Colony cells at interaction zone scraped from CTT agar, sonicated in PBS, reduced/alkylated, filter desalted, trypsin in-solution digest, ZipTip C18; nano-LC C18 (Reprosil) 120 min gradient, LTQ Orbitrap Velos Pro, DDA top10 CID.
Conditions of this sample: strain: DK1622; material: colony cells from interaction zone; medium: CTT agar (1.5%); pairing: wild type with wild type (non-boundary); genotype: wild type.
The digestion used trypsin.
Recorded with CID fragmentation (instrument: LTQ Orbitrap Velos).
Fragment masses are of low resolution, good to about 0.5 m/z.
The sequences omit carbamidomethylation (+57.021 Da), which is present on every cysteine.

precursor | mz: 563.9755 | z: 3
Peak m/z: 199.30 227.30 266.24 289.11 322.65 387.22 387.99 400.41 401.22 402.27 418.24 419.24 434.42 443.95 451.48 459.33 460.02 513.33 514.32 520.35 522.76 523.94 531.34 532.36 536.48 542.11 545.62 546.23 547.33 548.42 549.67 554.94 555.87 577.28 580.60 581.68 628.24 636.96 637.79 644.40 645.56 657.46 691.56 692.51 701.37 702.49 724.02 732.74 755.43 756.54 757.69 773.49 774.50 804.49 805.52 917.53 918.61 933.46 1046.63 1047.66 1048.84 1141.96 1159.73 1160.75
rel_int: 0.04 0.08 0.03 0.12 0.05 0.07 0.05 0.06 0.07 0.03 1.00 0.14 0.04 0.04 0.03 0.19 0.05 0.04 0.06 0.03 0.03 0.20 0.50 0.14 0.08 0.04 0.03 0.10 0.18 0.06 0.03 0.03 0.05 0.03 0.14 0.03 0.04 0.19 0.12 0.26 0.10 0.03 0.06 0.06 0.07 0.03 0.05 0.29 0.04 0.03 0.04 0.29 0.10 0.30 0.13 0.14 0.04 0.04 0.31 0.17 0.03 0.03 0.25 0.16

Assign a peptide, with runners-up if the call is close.
ILSDFDLIELLENR
Reliability: 99%

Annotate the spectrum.
y2 at 289.11; y3 at 418.24; y4 at 531.34; y4^2 at 266.24; y5 at 644.40; y6 at 773.49; y6^2 at 387.22; y7^2 at 443.95; y12^2 at 732.74; b2 at 227.30; b7 at 804.49; b8 at 917.53; b8^2 at 459.33; b9 at 1046.63; b9^2 at 523.94; b10 at 1159.73; b10^2 at 580.60; b11^2 at 636.96; y4-H2O at 513.33; y4-NH3 at 514.32; y6-H2O at 755.43; b12-H2O^2 at 692.51; a2 at 199.30; y3+i at 419.24; y4+i at 532.36; y5+i at 645.56; y6+i at 774.50; b7+i at 805.52; b8+i at 918.61; b9+i at 1047.66; b10+i at 1160.75

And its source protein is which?
TonB-dependent transporter Oar (oar, P38370), residues 871 to 884; the same sequence is also encoded elsewhere (other genes: 2).

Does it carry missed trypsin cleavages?
The peptide contains none.

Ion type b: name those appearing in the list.
b2, b7, b8, b9, b10 and b11.